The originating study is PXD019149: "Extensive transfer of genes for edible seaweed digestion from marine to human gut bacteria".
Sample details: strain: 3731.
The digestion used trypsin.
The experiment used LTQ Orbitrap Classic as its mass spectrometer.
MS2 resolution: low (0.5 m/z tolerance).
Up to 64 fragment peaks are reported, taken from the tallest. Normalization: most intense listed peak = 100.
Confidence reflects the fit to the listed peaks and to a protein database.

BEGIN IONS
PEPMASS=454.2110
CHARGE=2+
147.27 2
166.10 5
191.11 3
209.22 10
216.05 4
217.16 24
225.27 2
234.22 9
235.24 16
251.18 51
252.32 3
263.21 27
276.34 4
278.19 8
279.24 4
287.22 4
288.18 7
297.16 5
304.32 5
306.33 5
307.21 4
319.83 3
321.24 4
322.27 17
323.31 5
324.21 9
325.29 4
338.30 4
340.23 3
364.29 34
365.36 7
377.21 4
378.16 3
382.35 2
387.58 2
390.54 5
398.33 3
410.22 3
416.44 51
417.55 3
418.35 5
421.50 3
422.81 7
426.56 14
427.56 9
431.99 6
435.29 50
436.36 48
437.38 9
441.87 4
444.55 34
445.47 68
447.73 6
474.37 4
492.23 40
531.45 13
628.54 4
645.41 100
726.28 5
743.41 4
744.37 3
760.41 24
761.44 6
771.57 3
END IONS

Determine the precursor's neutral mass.
Using (m/z − 1.00728) × 2, the mass is 906.407 Da.

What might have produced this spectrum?
FDNDPTAK [almost certain]

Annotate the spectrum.
  147.27 y1
  235.24 a2
  263.21 b2
  377.21 b3
  398.33 y4-H2O
  416.44 y4
  417.55 y4 isotope
  445.47 precursor-H2O++
  492.23 b4
  531.45 y5
  645.41 y6
  760.41 y7
  761.44 b7

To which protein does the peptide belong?
3-isopropylmalate dehydrogenase (leuB, Q8A6M0), residues 79 to 86.